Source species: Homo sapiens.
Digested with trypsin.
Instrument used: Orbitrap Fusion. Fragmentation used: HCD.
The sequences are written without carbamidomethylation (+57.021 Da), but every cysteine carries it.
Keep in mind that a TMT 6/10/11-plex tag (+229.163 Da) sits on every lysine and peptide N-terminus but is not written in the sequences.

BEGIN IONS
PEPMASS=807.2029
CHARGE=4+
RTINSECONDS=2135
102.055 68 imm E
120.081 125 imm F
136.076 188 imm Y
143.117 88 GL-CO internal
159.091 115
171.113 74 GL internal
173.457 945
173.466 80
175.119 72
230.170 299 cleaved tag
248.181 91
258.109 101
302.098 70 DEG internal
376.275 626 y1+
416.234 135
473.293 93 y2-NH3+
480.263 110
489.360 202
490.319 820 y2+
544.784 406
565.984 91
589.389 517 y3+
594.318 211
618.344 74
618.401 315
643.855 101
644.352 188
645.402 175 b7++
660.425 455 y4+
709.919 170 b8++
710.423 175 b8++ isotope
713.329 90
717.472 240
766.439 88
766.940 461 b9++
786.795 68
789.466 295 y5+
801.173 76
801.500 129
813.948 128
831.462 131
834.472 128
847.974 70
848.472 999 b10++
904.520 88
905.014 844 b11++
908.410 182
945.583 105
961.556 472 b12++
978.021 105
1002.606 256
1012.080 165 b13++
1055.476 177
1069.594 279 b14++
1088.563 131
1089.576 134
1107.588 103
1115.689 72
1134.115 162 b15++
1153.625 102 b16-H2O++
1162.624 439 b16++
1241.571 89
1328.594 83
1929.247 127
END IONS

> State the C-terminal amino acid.
K, that is, lysine.

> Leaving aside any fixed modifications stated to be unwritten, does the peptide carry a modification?
No.

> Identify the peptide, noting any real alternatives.
ELAKEFLENYLLTDEGLEAVNK
Confidence: secure
Could also be: nothing close